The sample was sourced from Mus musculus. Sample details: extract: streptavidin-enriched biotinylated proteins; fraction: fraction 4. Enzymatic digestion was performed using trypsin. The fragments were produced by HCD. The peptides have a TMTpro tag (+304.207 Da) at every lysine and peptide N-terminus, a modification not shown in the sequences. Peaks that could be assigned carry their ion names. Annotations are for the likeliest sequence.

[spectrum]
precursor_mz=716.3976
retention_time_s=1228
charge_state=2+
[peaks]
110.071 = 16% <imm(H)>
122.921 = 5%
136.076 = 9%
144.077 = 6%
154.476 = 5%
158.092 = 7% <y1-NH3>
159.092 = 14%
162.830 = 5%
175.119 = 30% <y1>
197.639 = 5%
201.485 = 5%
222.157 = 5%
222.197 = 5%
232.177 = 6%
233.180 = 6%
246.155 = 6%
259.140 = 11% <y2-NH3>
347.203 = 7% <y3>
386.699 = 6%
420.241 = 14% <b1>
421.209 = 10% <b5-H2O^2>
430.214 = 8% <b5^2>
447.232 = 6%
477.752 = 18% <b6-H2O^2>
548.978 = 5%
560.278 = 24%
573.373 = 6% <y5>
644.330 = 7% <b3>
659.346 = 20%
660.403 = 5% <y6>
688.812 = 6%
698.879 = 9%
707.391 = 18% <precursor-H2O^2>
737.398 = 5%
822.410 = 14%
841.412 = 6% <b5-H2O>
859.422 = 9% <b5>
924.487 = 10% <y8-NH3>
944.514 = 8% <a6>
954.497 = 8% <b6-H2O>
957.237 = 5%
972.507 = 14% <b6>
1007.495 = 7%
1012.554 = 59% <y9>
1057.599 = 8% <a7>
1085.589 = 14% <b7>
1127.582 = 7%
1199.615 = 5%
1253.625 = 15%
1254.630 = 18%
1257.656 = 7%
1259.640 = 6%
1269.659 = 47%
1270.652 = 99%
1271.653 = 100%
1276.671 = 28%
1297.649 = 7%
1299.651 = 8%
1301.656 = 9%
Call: DAH(+15.99)QSLLATR (75%); alternatively another sequence or form (25%)